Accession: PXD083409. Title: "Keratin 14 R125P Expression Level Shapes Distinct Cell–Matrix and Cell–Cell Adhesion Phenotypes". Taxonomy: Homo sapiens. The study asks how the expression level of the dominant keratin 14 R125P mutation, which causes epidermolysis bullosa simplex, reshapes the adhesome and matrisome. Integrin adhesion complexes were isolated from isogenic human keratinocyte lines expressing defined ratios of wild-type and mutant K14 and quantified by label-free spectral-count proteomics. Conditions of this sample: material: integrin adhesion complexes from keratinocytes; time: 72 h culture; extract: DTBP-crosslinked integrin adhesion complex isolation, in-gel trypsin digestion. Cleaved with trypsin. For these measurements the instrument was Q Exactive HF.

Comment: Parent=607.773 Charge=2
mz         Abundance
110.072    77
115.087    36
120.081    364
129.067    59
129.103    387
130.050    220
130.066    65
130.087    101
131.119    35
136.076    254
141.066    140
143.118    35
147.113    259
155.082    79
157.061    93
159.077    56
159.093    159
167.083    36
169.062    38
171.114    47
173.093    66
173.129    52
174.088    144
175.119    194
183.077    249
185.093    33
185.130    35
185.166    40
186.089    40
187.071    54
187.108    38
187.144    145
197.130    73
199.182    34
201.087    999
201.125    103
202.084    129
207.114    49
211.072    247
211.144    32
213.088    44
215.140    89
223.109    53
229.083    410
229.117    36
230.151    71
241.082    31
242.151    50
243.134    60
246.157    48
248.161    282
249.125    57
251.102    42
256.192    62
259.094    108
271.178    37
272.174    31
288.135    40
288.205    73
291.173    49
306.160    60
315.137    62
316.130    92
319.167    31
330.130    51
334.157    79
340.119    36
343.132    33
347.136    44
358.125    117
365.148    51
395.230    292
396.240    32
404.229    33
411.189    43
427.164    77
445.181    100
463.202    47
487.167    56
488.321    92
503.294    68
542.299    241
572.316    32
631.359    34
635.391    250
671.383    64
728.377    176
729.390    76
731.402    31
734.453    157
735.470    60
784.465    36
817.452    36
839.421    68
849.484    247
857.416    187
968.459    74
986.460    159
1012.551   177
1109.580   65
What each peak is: [(147.113, "y1 +K"), (248.161, "y2 +T"), (395.230, "y3 +F"), (542.299, "y4 +F"), (728.377, "y5 +W"), (857.416, "y6 +E"), (986.460, "y7 +E"), (229.083, "b2 +(ac)-DA"), (358.125, "b3 +E"), (487.167, "b4 +E"), (129.103, "y1-H2O"), (130.087, "y1-NH3"), (230.151, "y2-H2O"), (839.421, "y6-H2O"), (968.459, "y7-H2O"), (211.072, "b2-H2O"), (340.119, "b3-H2O"), (130.050, "a1"), (201.087, "a2"), (330.130, "a3"), (241.082, "internal-EE-H2O"), (249.125, "internal-FT"), (259.094, "internal-EE"), (288.135, "internal-EW-CO"), (306.160, "internal-WF-CO"), (316.130, "internal-EW"), (334.157, "internal-WF"), (463.202, "internal-EWF"), (120.081, "imm. F"), (159.093, "imm. W")]
Potential peptides:
1. (ac)-DAEEWFFTK | favoured
Observed mass: 1213.531 Da